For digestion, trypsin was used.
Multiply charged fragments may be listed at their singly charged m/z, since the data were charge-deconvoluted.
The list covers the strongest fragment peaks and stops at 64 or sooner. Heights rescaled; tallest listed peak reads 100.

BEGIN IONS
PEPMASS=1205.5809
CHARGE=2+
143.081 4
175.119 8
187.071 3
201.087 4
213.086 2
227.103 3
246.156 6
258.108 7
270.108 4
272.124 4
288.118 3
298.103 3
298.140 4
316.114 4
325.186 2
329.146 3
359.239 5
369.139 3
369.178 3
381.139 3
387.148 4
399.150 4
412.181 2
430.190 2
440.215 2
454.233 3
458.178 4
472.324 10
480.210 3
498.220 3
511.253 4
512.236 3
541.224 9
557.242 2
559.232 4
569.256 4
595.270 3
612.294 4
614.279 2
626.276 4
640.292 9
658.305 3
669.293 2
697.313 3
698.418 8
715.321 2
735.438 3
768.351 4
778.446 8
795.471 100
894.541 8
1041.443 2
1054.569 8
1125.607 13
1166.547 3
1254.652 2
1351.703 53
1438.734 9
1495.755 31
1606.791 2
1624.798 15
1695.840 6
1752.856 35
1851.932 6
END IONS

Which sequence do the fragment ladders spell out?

The precursor's neutral mass is 2409.147 Da, given m/z 1205.5809 and charge 2+.

Start at 19.018 (water plus a proton) and follow the y series from the C-terminus:
y1 175.119: +156.101 = R
y2 246.156: +71.037 = A
y3 359.239: +113.083 = L/I
y4 472.324: +113.085 = L/I
y6 698.418: +226.094 = a gap that fits E + P (order open)
y7 795.471: +97.053 = P
y8 894.541: +99.070 = V
y9 1054.569: +160.028 = C(+57.02)
y10 1125.607: +71.038 = A
y11 1254.652: +129.045 = E
y12 1351.703: +97.051 = P
y13 1438.734: +87.031 = S
y14 1495.755: +57.021 = G
y15 1624.798: +129.043 = E
y16 1695.840: +71.042 = A
y17 1752.856: +57.016 = G
y18 1851.932: +99.076 = V
What remains between the final y ion and the whole peptide (MH+)? 558.22 = a stretch of undetermined residues

Reading the b ions from the N-terminus, with a proton (1.007) as the start:
b2 143.081: +142.074 = maybe A + A
b3 272.124: +129.043 = E
b4 329.146: +57.022 = G
b6 559.232: +230.086 = a gap that fits E + T (order open)
b7 658.305: +99.073 = V
b8 715.321: +57.016 = G

The steps fix (142.074 Da)EG(230.086 Da)VGAEGSPEAC[Carbamidomethyl]VP(226.094 Da)LLAR, where a mass stands for residues that they leave open. Read L as L or I.

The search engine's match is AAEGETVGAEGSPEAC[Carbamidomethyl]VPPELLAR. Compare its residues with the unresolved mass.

142.074 = AA (calculated 142.074)
230.086 = ET (calculated 230.090)
226.094 = PE (calculated 226.095)
The peptide's calculated mass is 2409.148 Da.

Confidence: fairly confident
Ions assigned:
  143.081 b2
  175.119 y1
  187.071 internal EG
  201.087 internal AE
  227.103 internal PE
  246.156 y2
  258.108 internal AEG
  270.108 internal GET-H2O
  272.124 b3
  288.118 internal GET
  298.103 internal EGE-H2O
  298.140 internal PEA
  316.114 internal EGE
  329.146 b4
  359.239 y3
  387.148 internal AEGE
  472.324 y4
  541.224 b6-H2O
  557.242 internal PEAC[Carbamidomethyl]V
  559.232 b6
  640.292 b7-H2O
  658.305 b7
  697.313 b8-H2O
  698.418 y6
  715.321 b8
  768.351 b9-H2O
  778.446 y7-NH3
  795.471 y7
  894.541 y8
  1041.443 b12-H2O
  1054.569 y9
  1125.607 y10
  1254.652 y11
  1351.703 y12
  1438.734 y13
  1495.755 y14
  1606.791 y15-H2O
  1624.798 y15
  1695.840 y16
  1752.856 y17
  1851.932 y18